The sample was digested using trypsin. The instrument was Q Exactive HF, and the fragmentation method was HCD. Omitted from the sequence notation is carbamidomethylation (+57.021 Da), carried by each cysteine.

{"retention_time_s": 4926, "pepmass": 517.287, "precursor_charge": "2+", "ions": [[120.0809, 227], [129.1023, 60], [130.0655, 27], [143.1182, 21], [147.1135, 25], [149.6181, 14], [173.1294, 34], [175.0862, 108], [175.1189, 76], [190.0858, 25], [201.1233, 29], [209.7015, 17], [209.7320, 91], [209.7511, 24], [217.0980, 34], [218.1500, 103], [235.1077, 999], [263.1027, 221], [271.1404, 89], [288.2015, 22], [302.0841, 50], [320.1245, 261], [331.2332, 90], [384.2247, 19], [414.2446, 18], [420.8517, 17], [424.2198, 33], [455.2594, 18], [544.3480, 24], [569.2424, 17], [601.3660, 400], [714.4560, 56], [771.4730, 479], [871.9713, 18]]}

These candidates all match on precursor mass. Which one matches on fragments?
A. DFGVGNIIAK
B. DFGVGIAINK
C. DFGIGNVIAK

The answer is DFGIGNVIAK, option C.

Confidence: secure, 99%
Fragment matches: immonium F (120.0809); y(1)-H2O (129.1023); y(1) (147.1135); y(2)-NH3 (201.1233); y(2) (218.1500); a(2) (235.1077); b(2) (263.1027); int GNV (271.1404); b(3) (320.1245); y(3) (331.2332); int IGNV (384.2247); y(5) (544.3480); y(6) (601.3660); y(7) (714.4560); y(8) (771.4730)